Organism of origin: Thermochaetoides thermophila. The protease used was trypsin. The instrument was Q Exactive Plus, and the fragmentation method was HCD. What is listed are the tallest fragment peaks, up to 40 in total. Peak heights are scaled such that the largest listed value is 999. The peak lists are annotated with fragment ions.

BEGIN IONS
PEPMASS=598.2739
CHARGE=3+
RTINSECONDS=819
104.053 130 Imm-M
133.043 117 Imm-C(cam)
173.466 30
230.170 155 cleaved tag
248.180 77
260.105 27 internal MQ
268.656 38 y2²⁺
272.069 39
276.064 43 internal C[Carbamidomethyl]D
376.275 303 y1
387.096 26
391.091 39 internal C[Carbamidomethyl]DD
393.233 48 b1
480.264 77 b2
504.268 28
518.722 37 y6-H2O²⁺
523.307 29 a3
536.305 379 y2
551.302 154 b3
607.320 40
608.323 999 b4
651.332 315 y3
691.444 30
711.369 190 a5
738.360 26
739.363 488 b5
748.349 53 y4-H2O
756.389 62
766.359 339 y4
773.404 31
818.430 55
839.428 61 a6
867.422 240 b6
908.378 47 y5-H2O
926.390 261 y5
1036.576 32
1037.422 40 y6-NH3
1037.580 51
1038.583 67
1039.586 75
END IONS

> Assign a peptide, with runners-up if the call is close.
{"[TMT6plex]-YSAGMQC[Carbamidomethyl]DDC[Carbamidomethyl]K[TMT6plex]": "confident"}

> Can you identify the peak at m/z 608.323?
The identity of the m/z 608.323 peak is b4: the first 4 residues (YSAG), charge 1+.

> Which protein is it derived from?
Protein kinase C-like (CTHT_0037100, G0S7P8, Chaetomium thermophilum), residues 463 to 473.

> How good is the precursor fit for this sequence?
The expected m/z is 598.2738, making the error +0.2 ppm.

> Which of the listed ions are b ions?
b1, b2, b3, b4, b5 and b6.